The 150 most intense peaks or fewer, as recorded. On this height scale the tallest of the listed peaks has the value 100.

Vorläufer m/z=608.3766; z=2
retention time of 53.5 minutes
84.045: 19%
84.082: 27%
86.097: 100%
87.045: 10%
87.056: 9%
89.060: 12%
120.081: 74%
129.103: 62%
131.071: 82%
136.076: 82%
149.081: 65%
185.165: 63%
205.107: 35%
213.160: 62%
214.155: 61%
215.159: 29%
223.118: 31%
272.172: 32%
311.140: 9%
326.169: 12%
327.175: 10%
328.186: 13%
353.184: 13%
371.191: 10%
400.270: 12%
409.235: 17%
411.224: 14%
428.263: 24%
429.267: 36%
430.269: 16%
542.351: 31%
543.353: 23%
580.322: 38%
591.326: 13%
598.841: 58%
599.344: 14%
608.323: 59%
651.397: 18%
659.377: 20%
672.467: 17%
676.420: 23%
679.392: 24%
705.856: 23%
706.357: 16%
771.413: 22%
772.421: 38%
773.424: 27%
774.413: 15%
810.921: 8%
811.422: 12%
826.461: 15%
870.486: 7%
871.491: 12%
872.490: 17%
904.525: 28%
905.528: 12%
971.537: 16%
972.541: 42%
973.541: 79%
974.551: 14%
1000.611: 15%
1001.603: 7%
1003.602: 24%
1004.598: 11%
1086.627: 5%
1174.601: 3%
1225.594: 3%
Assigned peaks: 400.270 y3 | 676.420 y5 | 904.525 y7 | 1003.602 y8 | 213.160 b2 | 129.103 y1-H2O | 185.165 a2 | 84.082 imm(K-NH3) | 86.097 imm(L/I) | 136.076 imm(Y) | 905.528 y7 iso1 | 1004.598 y8 iso1
Call: VLVDIYIPRK (90%)
Modifications: none | Molecular formula: C58H98N14O14 | Matched intensity: 27% | Source protein: 40S ribosomal protein S21 (PF3D7_1144000, Q8IHS5) | Protein positions: 7-16 | Observed mass: 1214.739 Da

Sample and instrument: The sample is from Plasmodium falciparum 3D7. Conditions of this sample: strain: 3D7. Cleaved with trypsin. Fragmentation by HCD; spectra measured on Q Exactive HF-X.